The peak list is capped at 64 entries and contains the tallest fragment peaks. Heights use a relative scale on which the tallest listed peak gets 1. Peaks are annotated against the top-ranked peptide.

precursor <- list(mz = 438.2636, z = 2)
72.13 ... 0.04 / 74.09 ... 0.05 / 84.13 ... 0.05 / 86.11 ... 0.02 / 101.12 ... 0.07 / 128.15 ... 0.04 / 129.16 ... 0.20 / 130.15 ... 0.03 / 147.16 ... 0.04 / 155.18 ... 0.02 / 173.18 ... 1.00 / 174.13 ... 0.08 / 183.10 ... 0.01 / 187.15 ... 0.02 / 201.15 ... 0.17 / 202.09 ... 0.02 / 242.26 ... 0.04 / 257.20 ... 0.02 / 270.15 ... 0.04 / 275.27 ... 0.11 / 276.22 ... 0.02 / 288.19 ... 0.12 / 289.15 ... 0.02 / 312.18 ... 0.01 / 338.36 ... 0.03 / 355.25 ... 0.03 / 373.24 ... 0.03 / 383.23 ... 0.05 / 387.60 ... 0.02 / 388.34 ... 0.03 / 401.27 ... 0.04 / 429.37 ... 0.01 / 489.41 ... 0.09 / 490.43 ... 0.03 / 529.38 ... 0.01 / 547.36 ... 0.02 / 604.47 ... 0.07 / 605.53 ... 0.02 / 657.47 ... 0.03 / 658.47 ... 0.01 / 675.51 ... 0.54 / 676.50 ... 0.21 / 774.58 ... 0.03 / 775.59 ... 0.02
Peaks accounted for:
  147.16 y1
  275.27 y2
  388.34 y3
  489.41 y4
  604.47 y5
  675.51 y6
  338.36 y6^2+
  774.58 y7
  201.15 b2
  129.16 y1-H2O
  257.20 y2-H2O
  657.47 y6-H2O
  74.09 a1
  173.18 a2
  72.13 imm. V
  86.11 imm. L/I
  490.43 y4 isotope
  605.53 y5 isotope
  676.50 y6 isotope
  775.59 y7 isotope
Candidate: TVADTLKK [almost certain]
Mods: none; Elemental formula: C38H70N10O13; Explained intensity: 77%; Backbone bonds with an ion: 7 of 7; Source protein: acid phosphatase (GAP50, A0A125YT84); Organism: Toxoplasma gondii; Neutral mass: 874.513 Da; Order not fixed by the main ion series: none

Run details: This sample is of Toxoplasma gondii origin. Digestion of the proteins employed trypsin. Spectra were acquired on Orbitrap Eclipse. Fragments were measured at unit resolution, so match them within 0.5 m/z.